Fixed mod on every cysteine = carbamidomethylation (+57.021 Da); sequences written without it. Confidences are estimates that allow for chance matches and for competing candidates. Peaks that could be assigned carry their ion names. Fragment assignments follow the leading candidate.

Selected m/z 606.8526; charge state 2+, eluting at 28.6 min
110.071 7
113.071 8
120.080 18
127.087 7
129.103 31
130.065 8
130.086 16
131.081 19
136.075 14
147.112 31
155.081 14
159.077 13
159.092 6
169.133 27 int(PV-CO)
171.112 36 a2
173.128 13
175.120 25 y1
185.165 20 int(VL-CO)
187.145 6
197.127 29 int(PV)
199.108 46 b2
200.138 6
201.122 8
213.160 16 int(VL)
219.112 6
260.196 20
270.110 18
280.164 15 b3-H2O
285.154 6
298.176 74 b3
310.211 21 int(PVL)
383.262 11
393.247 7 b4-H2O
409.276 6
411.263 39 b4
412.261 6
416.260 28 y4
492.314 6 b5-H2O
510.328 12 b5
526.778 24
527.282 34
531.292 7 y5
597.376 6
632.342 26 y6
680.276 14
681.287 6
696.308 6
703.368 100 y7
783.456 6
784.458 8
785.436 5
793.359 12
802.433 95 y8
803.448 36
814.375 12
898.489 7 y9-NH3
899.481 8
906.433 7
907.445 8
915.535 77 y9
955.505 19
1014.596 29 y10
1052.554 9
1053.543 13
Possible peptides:
* TPVLVATDVAAR 99%
Chemical formula: C53H93N15O17
Error: +2.7 ppm
Share of listed intensity explained: 58%
Measured neutral mass: 1211.691 Da

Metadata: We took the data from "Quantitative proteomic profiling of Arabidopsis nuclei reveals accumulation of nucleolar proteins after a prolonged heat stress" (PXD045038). The sample material stems from Arabidopsis thaliana. The study asks how heat stress changes the nuclear proteome of Arabidopsis seedlings. Nuclei were isolated from 15-day-old Col-0 seedlings at 22 °C, after 37 °C for 4 h or 24 h, and after 24 h recovery at 22 °C, with three biological replicates each, and analysed by label-free quantification. The sample: strain: Col-0; material: seedling nuclei; time: 15-day-old seedlings; medium: MS medium with 1% sucrose; extract: nuclear protein extract. The protein sample was treated with trypsin for digestion. Data were collected on Q Exactive Plus.